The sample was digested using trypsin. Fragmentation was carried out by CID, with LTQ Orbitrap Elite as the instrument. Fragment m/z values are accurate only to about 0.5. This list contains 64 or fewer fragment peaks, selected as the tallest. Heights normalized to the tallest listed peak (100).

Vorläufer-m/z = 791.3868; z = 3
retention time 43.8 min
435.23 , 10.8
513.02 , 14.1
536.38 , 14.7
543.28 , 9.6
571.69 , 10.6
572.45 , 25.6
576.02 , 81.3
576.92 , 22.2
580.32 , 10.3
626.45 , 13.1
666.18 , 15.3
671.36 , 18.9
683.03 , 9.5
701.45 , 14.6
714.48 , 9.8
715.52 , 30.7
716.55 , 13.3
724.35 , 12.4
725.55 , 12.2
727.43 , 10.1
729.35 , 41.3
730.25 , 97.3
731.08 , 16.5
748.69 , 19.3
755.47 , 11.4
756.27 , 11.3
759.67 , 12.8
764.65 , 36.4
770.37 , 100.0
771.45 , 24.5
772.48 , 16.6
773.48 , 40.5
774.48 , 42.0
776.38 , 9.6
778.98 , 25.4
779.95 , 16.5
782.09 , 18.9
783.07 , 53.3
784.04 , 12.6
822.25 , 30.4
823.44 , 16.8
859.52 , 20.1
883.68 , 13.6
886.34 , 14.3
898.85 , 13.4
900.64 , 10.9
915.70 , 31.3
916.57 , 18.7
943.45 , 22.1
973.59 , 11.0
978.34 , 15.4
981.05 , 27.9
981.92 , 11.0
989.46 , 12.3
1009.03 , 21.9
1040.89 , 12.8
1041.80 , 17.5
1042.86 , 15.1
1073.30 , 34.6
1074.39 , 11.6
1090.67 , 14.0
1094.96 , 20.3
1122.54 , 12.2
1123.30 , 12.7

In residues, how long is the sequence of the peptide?
Peptide length = 21 residues.

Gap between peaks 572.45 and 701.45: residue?
Taking the difference yields 129.00, in agreement with glutamate (E), residue mass 129.04.

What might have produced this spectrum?
KVEADC[+57.0215]RATLGEVGNAEHM[+15.9949]LR
Posterior probability: 0.99

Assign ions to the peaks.
435.23 y3, 543.28 b5, 572.45 y4, 666.18 b12^2, 671.36 y12^2, 701.45 y5, 715.52 b13^2, 755.47 y6-NH3, 859.52 b7, 886.34 y7, 915.70 y16^2, 943.45 y8, 1073.30 y19^2, 1122.54 y20^2

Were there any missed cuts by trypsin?
2, on the C-terminal side of K1 and R7.

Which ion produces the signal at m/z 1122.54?
The ion observed at m/z 1122.54 is y20^2. It represents the last 20 residues (VEADCRATLGEVGNAEHMLR), charge 2+.

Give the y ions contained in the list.
y3, y4, y5, y7, y8, y12, y16, y19 and y20.